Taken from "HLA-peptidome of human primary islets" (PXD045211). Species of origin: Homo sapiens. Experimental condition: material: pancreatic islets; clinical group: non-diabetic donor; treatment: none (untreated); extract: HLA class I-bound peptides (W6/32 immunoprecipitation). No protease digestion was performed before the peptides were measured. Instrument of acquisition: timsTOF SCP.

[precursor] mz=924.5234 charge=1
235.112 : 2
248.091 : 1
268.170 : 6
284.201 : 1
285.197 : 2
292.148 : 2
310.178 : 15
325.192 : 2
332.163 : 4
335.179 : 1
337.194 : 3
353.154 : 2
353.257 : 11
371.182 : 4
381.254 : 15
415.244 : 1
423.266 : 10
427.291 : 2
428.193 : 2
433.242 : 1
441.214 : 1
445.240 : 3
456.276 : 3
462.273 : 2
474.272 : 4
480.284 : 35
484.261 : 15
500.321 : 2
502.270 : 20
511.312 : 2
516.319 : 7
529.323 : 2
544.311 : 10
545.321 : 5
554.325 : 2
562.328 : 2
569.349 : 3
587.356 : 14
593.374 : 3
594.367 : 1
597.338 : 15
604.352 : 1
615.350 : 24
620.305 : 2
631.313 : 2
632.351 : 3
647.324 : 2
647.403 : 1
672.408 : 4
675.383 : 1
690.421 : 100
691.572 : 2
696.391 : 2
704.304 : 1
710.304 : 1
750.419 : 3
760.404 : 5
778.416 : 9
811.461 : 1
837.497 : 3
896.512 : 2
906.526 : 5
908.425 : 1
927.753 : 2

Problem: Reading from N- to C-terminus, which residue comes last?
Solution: The residue is lysine (K).

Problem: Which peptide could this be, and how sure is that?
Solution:
  SFPIGIYK (confident)

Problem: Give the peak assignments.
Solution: 310.178 y2 | 423.266 y3 | 480.284 y4 | 593.374 y5 | 690.421 y6 | 837.497 y7 | 235.112 b2 | 332.163 b3 | 445.240 b4 | 502.270 b5 | 615.350 b6 | 778.416 b7 | 462.273 y4-18 | 484.261 b5-18 | 597.338 b6-18 | 760.404 b7-18 | 474.272 a5 | 587.356 a6 | 750.419 a7 | 906.526 precursor-18 | 268.170 internal PIG | 284.201 internal IGI | 381.254 internal PIGI | 544.311 internal PIGIY | 545.321 internal PIGIY 13C | 594.367 y5 13C

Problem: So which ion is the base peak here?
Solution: At m/z 690.421: y6, corresponding to the last 6 residues (PIGIYK), charge 1+.